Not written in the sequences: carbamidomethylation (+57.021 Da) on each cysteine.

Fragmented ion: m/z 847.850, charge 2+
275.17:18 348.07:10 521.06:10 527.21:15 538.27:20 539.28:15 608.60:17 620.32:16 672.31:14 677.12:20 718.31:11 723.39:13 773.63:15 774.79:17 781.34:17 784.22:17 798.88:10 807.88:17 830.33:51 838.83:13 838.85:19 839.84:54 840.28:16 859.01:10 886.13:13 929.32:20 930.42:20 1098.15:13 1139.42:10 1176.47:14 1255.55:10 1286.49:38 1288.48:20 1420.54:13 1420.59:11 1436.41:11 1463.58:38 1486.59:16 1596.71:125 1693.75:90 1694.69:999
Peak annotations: y2 275.17, b5 538.27, b13^2+ 774.79, prec-H2O^2+ 838.85, y7 929.32, y8-H3PO4 930.42, y9-H2O 1139.42, b10 1176.47, y10 1286.49, b11-NH3 1288.48, b12 1420.54, y12 1486.59, prec 1694.69
Rank 1: AHTVEEVNT(+79.97)DEDQK (0.90)
Matched intensity: 65% | Bonds covered: 7 of 13 | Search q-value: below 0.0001 | Taxon: Homo sapiens | Precursor neutral mass: 1693.685 Da | Order taken from the database: A1-H2, T3-V4, E6-V7, N8-D10, E11-D12

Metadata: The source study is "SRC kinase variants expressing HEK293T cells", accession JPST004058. The sample was obtained from Homo sapiens. Sample conditions: strain: HEK293T; material: cell lysate; extract: TiO2 phosphopeptide enrichment. Protease: trypsin.